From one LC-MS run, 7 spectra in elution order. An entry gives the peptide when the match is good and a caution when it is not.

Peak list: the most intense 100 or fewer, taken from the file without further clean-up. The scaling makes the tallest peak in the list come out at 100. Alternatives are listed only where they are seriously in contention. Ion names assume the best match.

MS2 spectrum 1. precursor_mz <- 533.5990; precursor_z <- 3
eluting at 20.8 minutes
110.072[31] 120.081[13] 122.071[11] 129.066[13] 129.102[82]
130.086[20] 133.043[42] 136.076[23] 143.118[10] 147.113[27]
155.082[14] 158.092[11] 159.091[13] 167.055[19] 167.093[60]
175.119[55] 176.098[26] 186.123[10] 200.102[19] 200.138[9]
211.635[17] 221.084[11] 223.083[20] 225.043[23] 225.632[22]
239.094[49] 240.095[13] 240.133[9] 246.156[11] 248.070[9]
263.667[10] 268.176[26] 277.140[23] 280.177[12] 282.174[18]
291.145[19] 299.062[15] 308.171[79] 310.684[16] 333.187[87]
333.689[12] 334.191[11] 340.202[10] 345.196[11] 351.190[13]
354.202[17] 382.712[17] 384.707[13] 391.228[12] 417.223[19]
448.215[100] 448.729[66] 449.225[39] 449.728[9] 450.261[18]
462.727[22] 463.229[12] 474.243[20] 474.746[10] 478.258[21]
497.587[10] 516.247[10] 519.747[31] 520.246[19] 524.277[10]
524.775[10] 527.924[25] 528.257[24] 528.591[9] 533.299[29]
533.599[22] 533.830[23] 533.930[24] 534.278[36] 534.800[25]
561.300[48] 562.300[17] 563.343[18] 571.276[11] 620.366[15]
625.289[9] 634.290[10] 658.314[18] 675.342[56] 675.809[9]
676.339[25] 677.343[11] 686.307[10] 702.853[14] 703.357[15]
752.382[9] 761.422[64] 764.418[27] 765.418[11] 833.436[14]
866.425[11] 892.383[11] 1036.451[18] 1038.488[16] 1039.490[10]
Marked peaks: y1 (175.119); y2 (246.156); y3 (333.187); y4 (448.215); y5 (561.300); y6 (675.342); y8 (892.383); y10 (1036.451); y13++ (702.853); b2 (351.190); b2++ (176.098); b3 (450.261); b3++ (225.632); b4 (563.343); b4++ (282.174); b5 (620.366); b5++ (310.684); b6++ (354.202); b7 (764.418); b7++ (382.712); b8++ (462.727); b9 (1038.488); b9++ (519.747); y1-NH3 (158.092); y6-NH3 (658.314); b6-H2O++ (345.196); b11-NH3++ (625.289); a1 (167.093); precursor-NH3+++ (527.924); precursor+++ (533.599); H immonium (110.072); C(cam) immonium (133.043); y3 isotope (334.191); b8++ isotope (463.229); b9++ isotope (520.246); precursor-NH3+++ isotope (528.257); precursor-NH3+++ 2nd isotope (528.591); precursor+++ isotope (533.930); y5 isotope (562.300); y6 isotope (676.339); y6 2nd isotope (677.343); y13++ isotope (703.357); b7 isotope (765.418); b9 isotope (1039.490)
Ranked matches:
- (cam)-HRVIGSGC(cam)NLDSAR | moderate, 65%
- H(cam)RVIGSGC(cam)NLDSAR | very low, 25%
From protein: L-lactate dehydrogenase B chain (LDHB, P07195) | Species: Homo sapiens

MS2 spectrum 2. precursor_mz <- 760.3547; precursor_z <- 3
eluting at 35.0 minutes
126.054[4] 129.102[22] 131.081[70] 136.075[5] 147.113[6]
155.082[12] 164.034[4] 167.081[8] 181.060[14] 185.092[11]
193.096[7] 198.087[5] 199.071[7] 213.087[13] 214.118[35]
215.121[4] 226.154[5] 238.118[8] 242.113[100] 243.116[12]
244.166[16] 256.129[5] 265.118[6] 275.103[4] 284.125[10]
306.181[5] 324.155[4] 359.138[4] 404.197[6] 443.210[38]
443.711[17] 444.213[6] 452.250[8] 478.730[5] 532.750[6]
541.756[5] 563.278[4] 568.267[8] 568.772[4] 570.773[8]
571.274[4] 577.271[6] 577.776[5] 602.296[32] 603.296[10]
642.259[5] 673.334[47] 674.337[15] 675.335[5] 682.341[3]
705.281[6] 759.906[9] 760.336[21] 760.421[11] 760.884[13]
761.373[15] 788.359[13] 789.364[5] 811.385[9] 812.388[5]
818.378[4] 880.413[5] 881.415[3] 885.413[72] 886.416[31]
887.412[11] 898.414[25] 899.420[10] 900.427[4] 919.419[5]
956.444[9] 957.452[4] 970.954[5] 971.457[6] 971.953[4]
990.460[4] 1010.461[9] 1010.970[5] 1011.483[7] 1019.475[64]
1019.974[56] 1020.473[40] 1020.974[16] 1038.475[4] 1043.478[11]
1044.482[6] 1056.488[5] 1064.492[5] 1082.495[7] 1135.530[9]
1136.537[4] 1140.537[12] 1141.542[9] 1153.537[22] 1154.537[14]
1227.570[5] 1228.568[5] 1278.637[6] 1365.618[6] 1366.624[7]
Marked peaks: y1 (147.113); y2 (244.166); y3 (404.197); y5 (602.296); y6 (673.334); y7 (788.359); y8 (885.413); y8++ (443.210); y9 (956.444); y9++ (478.730); y10 (1043.478); y11 (1140.537); y11++ (570.773); y12 (1227.570); y18++ (970.954); y19++ (1019.475); b2 (242.113); y1-H2O (129.102); y2-H2O (226.154); y19-H2O++ (1010.461); a2 (214.118); internal SP-H2O (167.081); internal SP (185.092); internal PD (213.087); internal PSA-H2O (238.118); internal PSA (256.129); internal APD (284.125); internal PPE (324.155); internal PTC(cam) (359.138); internal PPEK (452.250); internal PDAPTC(cam) (642.259); internal PPEKTE (682.341); a2 isotope (215.121); b2 isotope (243.116); y8++ isotope (443.711); y8++ 2nd isotope (444.213); y11++ isotope (571.274); y5 isotope (603.296); y6 isotope (674.337); y6 2nd isotope (675.335); y7 isotope (789.364); y8 isotope (886.416); y8 2nd isotope (887.412); y9 isotope (957.452); y18++ isotope (971.457); y18++ 2nd isotope (971.953); y19-H2O++ isotope (1010.970); y19++ isotope (1019.974); y19++ 2nd isotope (1020.473); y19++ 3rd isotope (1020.974); y10 isotope (1044.482); y11 isotope (1141.542); y12 isotope (1228.568)
Ranked matches:
- (+26)-SQPPEKTEESPSAPDAPTC(cam)PK | high, 85%
- something unlisted | very low, 15%
Precursor error: -0.0 ppm | Cleavages seen: 13 of 20 | From protein: Procollagen C-endopeptidase enhancer 1 (PCOLCE, Q15113) | Species: Homo sapiens

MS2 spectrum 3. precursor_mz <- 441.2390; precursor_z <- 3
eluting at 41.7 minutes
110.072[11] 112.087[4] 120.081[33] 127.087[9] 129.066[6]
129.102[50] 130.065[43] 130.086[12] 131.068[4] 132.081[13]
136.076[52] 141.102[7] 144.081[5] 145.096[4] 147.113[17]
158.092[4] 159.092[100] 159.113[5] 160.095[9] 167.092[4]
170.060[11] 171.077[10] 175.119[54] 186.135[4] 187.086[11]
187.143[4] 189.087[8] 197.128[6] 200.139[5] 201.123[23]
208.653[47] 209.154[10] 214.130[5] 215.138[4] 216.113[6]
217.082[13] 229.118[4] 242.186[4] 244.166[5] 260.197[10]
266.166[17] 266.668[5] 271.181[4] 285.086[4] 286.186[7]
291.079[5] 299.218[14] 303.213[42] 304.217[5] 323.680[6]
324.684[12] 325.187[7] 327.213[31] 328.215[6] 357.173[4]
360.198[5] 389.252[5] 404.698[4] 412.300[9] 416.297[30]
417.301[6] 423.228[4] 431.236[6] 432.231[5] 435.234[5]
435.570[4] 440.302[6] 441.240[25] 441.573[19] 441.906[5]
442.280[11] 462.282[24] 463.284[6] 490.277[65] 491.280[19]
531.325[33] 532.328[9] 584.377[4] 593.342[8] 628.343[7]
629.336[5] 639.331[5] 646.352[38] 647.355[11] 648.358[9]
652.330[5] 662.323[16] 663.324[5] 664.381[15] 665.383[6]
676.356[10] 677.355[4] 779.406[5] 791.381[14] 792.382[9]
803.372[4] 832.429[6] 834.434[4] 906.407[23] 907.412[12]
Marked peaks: y1 (175.119); y2 (303.213); y3 (416.297); y3++ (208.653); y4 (531.325); y4++ (266.166); y5 (646.352); y5++ (323.680); y6 (832.429); b1 (214.130); b2 (327.213); b3 (490.277); b4 (676.356); b5 (791.381); b6 (906.407); y1-NH3 (158.092); y2-NH3 (286.186); y3-NH3++ (200.139); y5-H2O (628.343); a1 (186.135); a2 (299.218); a3 (462.282); a4 (648.358); precursor-H2O+++ (435.234); precursor+++ (441.240); internal DL-CO (201.123); internal DL (229.118); internal LK (242.186); R-NH3 immonium (112.087); Y immonium (136.076); W immonium (159.092); W immonium isotope (160.095); y3++ isotope (209.154); y4++ isotope (266.668); y2 isotope (304.217); b2 isotope (328.215); y3 isotope (417.301); precursor-H2O+++ isotope (435.570); precursor+++ isotope (441.573); precursor+++ 2nd isotope (441.906); a3 isotope (463.284); b3 isotope (491.280); y4 isotope (532.328); y5 isotope (647.355); b4 isotope (677.355); b5 isotope (792.382); b6 isotope (907.412)
Ranked matches:
- (cam)-RLYWDDLKR | high, 85%
- something unlisted | very low, 15%
Precursor error: +1.0 ppm | Cleavages seen: 8 of 8 | From protein: Transferrin receptor protein 1 (TFRC, P02786) | Species: Homo sapiens

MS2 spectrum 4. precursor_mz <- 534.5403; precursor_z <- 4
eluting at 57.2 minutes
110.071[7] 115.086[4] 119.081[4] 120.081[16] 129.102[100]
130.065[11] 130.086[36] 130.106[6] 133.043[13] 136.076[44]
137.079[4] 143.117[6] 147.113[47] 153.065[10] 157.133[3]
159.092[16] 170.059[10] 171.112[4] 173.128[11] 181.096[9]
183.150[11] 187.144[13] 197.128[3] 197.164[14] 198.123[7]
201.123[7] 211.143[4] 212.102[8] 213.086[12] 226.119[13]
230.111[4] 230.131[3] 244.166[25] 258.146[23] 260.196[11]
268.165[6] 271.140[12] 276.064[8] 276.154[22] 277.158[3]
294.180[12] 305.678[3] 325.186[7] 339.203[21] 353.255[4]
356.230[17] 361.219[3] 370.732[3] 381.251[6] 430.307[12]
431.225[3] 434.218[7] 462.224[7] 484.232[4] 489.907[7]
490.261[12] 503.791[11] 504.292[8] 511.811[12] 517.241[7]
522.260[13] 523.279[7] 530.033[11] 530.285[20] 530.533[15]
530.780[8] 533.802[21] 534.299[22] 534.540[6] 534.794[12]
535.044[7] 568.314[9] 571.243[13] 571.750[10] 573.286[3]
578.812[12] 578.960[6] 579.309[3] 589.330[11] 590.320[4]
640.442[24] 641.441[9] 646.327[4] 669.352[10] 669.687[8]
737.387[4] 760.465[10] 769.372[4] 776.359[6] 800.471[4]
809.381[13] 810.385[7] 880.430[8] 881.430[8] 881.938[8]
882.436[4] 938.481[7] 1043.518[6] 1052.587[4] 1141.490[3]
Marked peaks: y1 (147.113); y2 (260.196); y3++ (187.144); y4 (430.307); y6 (640.442); y7 (800.471); y16+++ (669.352); b8 (1043.518); b8++ (522.260); b14++ (881.430); y1-H2O (129.102); y1-NH3 (130.086); precursor-NH3++++ (530.033); internal PLG (268.165); internal PLGL (381.251); internal IC(cam)DK (517.241); C(cam) immonium (133.043); Y immonium (136.076); y1-H2O isotope (130.106); Y immonium isotope (137.079); precursor-NH3++++ isotope (530.285); precursor-NH3++++ 2nd isotope (530.533); precursor-NH3++++ 3rd isotope (530.780); y6 isotope (641.441); y16+++ isotope (669.687); b14++ isotope (881.938); b14++ 2nd isotope (882.436)
Ranked matches:
- KC(cam)RPIIC(cam)DKYC(cam)PLGLLK at M+1 | very high, 99%
Cleavages seen: 8 of 16 | From protein: Cysteine-rich motor neuron 1 protein (CRIM1, Q9NZV1) | Species: Homo sapiens

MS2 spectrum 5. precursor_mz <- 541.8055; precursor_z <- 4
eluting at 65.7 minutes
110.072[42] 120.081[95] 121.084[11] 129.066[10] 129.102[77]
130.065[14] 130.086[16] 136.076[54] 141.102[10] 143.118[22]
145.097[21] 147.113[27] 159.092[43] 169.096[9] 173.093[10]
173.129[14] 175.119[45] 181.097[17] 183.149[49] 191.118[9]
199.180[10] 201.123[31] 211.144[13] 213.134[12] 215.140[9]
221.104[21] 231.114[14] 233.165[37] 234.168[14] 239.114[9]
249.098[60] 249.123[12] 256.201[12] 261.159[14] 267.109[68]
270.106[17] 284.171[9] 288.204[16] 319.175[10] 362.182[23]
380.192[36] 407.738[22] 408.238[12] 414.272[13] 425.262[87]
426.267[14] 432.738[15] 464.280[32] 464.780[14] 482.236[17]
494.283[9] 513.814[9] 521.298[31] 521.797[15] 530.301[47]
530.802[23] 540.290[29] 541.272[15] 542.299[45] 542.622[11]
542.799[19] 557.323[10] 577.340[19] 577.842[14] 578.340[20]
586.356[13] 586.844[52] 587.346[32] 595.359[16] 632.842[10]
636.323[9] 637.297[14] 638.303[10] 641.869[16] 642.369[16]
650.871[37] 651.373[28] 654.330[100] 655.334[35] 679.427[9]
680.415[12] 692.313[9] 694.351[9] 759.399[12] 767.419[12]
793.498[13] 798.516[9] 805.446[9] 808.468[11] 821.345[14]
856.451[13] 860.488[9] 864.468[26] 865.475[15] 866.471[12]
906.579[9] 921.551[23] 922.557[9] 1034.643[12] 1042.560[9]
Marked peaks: y1 (175.119); y2 (288.204); y3 (425.262); y3++ (213.134); y5 (654.330); y6 (767.419); y7 (864.468); y7++ (432.738); b2 (267.109); b3 (380.192); b9++ (530.301); b10++ (586.844); b11++ (650.871); b2-H2O (249.098); b3-H2O (362.182); b9-NH3 (1042.560); b9-H2O++ (521.298); b11-H2O++ (641.869); a2 (239.114); internal PA-CO (141.102); internal PA (169.096); internal PL-CO (183.149); internal PL (211.144); H immonium (110.072); y3 isotope (426.267); b9-H2O++ isotope (521.797); b9++ isotope (530.802); b10++ isotope (587.346); b11-H2O++ isotope (642.369); b11++ isotope (651.373); y5 isotope (655.334); y7 isotope (865.475); y7 2nd isotope (866.471)
Ranked matches:
- EHILELRPAIQPLNN(deam)HIR | moderate, 65%
- EHILELRPAIQPLN(deam)NHIR | very low, 30%
From protein: Fibrillin-2 (FBN2, P35556) | Species: Homo sapiens

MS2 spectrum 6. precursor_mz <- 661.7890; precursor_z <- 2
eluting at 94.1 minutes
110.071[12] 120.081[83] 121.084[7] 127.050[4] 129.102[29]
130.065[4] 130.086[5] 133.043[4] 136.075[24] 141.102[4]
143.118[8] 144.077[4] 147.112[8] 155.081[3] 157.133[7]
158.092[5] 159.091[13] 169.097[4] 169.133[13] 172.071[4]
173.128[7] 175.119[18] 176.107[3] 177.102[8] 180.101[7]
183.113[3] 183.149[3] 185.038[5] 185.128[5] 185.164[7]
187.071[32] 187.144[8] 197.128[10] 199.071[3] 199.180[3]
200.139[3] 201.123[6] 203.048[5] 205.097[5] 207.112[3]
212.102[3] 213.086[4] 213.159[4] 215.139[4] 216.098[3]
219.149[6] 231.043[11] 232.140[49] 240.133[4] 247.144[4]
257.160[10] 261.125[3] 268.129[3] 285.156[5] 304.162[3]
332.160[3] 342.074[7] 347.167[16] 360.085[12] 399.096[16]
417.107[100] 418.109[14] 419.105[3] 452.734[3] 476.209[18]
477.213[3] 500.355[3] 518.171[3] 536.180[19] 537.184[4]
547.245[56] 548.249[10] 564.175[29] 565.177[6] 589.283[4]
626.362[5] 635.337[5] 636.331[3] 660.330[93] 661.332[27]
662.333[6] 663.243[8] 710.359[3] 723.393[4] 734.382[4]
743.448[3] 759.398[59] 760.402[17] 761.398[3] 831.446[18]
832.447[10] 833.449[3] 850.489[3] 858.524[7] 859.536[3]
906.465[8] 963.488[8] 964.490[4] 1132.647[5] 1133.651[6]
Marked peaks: y1 (175.119); y2 (232.140); y3 (347.167); y4 (476.209); y5 (547.245); y7 (759.398); y8 (906.465); y9 (963.488); b2 (231.043); b3 (360.085); b4 (417.107); b5 (564.175); y1-NH3 (158.092); b3-H2O (342.074); b4-H2O (399.096); a2 (203.048); a5 (536.180); internal LA-CO (157.133); internal GF-CO (177.102); internal LA (185.128); internal VL-CO (185.164); internal EG (187.071); internal GF (205.097); internal VL (213.159); internal FV-CO (219.149); internal FV (247.144); F immonium (120.081); F immonium isotope (121.084); b4 isotope (418.109); y4 isotope (477.213); a5 isotope (537.184); y5 isotope (548.249); b5 isotope (565.177); y7 isotope (760.402); y7 2nd isotope (761.398); y9 isotope (964.490)
Ranked matches:
- C(pyrocam)SEGFVLAEDGR | moderate, 75%
- something unlisted | very low, 25%

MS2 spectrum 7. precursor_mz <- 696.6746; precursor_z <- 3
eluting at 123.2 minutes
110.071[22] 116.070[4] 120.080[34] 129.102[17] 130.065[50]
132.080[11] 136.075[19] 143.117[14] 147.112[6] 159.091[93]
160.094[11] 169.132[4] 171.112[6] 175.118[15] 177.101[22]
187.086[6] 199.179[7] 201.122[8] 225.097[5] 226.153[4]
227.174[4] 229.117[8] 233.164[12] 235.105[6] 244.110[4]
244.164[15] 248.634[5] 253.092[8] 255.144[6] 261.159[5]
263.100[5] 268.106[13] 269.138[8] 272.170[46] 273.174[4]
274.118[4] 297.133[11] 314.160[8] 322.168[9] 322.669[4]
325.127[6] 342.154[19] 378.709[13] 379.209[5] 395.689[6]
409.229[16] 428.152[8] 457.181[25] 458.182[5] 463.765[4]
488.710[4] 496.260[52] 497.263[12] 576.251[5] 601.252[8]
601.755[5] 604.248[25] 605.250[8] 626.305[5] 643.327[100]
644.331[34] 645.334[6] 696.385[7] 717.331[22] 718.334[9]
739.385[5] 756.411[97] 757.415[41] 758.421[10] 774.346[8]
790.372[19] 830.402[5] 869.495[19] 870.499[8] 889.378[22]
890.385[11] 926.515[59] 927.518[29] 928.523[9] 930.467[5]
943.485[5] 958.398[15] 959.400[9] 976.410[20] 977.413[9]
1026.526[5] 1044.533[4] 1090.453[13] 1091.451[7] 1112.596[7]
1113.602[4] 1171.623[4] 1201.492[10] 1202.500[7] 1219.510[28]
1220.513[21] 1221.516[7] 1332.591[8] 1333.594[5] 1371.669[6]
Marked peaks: y1 (175.118); y2 (272.170); y3 (409.229); y4 (496.260); y4++ (248.634); y5 (643.327); y5++ (322.168); y6 (756.411); y6++ (378.709); y7 (869.495); y8 (926.515); y8++ (463.765); y9 (1112.596); y12 (1371.669); b2 (342.154); b3 (457.181); b4 (604.248); b5 (717.331); b6 (774.346); b7 (889.378); b8 (976.410); b8++ (488.710); b10 (1219.510); b11 (1332.591); y2-NH3 (255.144); y5-NH3 (626.305); y6-NH3 (739.385); b8-H2O (958.398); b10-H2O (1201.492); b10-H2O++ (601.252); a1 (177.101); a2 (314.160); a4 (576.251); internal LG-CO (143.117); internal LG (171.112); internal IL-CO (199.179); internal SH (225.097); internal IL (227.174); internal FL-CO (233.164); internal FS (235.105); internal HD (253.092); internal FL (261.159); internal DF (263.100); internal SW (274.118); H immonium (110.071); F immonium (120.080); W immonium (159.091); W immonium isotope (160.094); y2 isotope (273.174); y5++ isotope (322.669); y6++ isotope (379.209); b3 isotope (458.182); y4 isotope (497.263); b10-H2O++ isotope (601.755); b4 isotope (605.250); y5 isotope (644.331); y5 2nd isotope (645.334); b5 isotope (718.334); y6 isotope (757.415); y6 2nd isotope (758.421); y7 isotope (870.499); b7 isotope (890.385); y8 isotope (927.518); y8 2nd isotope (928.523); b8-H2O isotope (959.400); b8 isotope (977.413); y9 isotope (1113.602); b10-H2O isotope (1202.500); b10 isotope (1220.513); b10 2nd isotope (1221.516); b11 isotope (1333.594)
Ranked matches:
- (cam)-FHDFLGDSWGILFSHPR | low, 50%
- FH(cam)DFLGDSWGILFSHPR | very low, 25%
- something unlisted | very low, 25%

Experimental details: The analysed material came from Homo sapiens. The study asks which proteins glioblastoma cells secrete under hypoxia in a PERK-dependent way. Conditioned serum-free media from LN308 cells were collected after 72 h under hypoxia or normoxia, with or without the PERK inhibitor GSK2606414, and analysed by label-free shotgun proteomics. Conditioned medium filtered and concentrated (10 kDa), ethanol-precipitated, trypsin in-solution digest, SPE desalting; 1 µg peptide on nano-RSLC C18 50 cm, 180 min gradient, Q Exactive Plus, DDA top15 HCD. Sample details: strain: LN308 glioblastoma cell line; material: conditioned medium (secretome); medium: serum-free DMEM; extract: ethanol-precipitated proteins, tryptic digest. The protein sample was treated with trypsin for digestion. Ion dissociation was performed by HCD.